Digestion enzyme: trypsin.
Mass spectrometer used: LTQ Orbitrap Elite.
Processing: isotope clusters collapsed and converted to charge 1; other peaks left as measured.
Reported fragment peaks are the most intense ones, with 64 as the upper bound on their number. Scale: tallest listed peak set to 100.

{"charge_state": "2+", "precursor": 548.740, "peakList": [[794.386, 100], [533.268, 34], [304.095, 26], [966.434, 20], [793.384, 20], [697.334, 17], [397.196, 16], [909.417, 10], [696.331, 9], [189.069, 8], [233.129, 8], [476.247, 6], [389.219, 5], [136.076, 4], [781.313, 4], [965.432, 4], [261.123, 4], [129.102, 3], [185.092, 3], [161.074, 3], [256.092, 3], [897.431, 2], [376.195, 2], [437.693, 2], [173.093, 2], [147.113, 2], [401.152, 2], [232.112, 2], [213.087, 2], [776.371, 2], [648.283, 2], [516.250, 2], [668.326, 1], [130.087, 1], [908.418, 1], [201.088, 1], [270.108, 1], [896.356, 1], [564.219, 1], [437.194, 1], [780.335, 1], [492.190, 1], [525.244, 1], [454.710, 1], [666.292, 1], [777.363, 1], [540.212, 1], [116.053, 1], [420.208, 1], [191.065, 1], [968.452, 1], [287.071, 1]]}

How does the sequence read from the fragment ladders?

Neutral mass 1095.465 Da (precursor m/z 548.740, 2+).

Take water plus a proton (19.018) as the start and read the y series from the C-terminus:
y1 147.113: +128.095 = K
y? 389.219: +242.106 = a gap that could be N + Q
y? 476.247: +87.028 = S
y? 533.268: +57.021 = G
y? 696.331: +163.063 = Y
y? 793.384: +97.053 = P
y? 908.418: +115.034 = D
y? 965.432: +57.014 = G
Subtract the last y ion from the whole peptide (MH+): 131.04 = M

b ions, from the N-terminus, starting at a proton (1.007):
b2 189.069: +188.062 = a gap that could be G + M, or S + T
b3 304.095: +115.026 = D
b4 401.152: +97.057 = P
b5 564.219: +163.067 = Y

Combined: MGDPYGS[242.106 Da]K. These steps give only the mass of each gap.

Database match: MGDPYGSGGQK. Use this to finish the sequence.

242.106: GGQ, 242.102 by calculation
Its calculated mass is 1095.466 Da, and the precursor gives 1095.465.

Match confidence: firm
Matched peaks: {"y1-H2O": 129.102, "y1-NH3": 130.087, "immonium Y": 136.076, "y1": 147.113, "a2": 161.074, "int DP-CO": 185.092, "b2": 189.069, "int DP": 213.087, "int PY-CO": 233.129, "int PY": 261.123, "int GDP": 270.108, "b3": 304.095, "y4": 389.219, "y8^2": 397.196, "b4": 401.152, "y9^2": 454.710, "y5": 476.247, "y6": 533.268, "b5": 564.219, "y7": 696.331, "y8": 793.384, "y9": 908.418, "y10": 965.432}